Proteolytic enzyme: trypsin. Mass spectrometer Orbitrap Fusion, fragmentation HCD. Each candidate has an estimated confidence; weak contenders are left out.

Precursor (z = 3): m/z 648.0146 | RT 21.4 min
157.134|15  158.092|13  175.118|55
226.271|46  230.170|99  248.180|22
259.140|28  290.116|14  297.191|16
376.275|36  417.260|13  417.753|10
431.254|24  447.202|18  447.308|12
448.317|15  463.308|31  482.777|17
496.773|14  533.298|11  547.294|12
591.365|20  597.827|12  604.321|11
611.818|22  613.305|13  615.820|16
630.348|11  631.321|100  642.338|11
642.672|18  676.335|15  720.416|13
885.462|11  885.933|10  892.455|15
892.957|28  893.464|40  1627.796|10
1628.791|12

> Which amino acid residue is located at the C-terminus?
Lysine (K).

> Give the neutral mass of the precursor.
1941.022 Da = 3 × (m/z − 1.00728).

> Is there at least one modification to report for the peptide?
Yes, it has a TMT 6/10/11-plex tag on the N-terminus, a TMT 6/10/11-plex tag on K1, carbamidomethylation on C2 and a TMT 6/10/11-plex tag on K10.

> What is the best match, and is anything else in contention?
[+229.1629]-K[+229.1629]C[+57.0215]NMTEEQSK[+229.1629], very strong

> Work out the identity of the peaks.
230.170 -> tag ion | 376.275 -> y1 | 463.308 -> y2 | 431.254 -> b3^2 | 611.818 -> b6^2 | 591.365 -> y3 | 642.672 -> precursor-17^3 M+1 | 676.335 -> b7^2 | 496.773 -> b4^2 | 547.294 -> b5^2 | 642.338 -> precursor-17^3

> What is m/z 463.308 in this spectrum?
Assignment for m/z 463.308: y2, i.e. the last 2 residues (SK), charge 1+.